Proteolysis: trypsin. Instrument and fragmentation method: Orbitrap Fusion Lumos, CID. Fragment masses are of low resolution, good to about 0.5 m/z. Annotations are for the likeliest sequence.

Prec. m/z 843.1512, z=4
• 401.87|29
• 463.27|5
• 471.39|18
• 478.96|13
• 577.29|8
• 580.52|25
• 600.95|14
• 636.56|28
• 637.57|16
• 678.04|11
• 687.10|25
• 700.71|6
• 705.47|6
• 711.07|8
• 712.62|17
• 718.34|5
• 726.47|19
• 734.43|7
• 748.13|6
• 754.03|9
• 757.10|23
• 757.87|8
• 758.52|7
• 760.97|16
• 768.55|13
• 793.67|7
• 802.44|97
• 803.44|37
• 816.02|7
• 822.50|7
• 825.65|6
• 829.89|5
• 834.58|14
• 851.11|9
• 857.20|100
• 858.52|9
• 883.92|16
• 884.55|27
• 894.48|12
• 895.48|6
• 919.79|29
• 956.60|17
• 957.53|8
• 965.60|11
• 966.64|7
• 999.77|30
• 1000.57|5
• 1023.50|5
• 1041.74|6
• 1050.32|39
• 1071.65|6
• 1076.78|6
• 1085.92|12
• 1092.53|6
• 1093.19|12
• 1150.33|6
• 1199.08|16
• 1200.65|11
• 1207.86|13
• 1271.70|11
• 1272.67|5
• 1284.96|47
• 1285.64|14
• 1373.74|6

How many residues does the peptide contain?
26 amino acid residues.

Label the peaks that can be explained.
* 401.87 = y7++
* 463.27 = y3
* 471.39 = b2
* 478.96 = b7++
* 577.29 = y4
* 580.52 = y8++
* 636.56 = b10++
* 687.10 = b11++
* 705.47 = y6
* 711.07 = y10++
* 726.47 = b5
* 768.55 = y11++
* 802.44 = y7
* 803.44 = y7 isotope
* 883.92 = y13++
* 919.79 = y14++
* 956.60 = b7
* 957.53 = b7 isotope
* 999.77 = y15++
* 1050.32 = y16++
* 1071.65 = b8
* 1085.92 = y17++
* 1150.33 = y18++
* 1200.65 = b9
* 1207.86 = y19++
* 1271.70 = b10
* 1272.67 = b10 isotope
* 1284.96 = b19++

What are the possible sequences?
[+229.1629]-LQPSAMVDEATC[+57.0215]AAC[+57.0215]DFNK[+229.1629]PGANC[+57.0215]QR
Est. probability: 99%
Lower-ranked matches: -

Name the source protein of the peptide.
DNA polymerase epsilon catalytic subunit A (POLE, Q07864), residues 640 to 665.

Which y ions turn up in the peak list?
y3, y4, y6, y7, y8, y10, y11, y13, y14, y15, y16, y17, y18 and y19.

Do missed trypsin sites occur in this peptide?
None.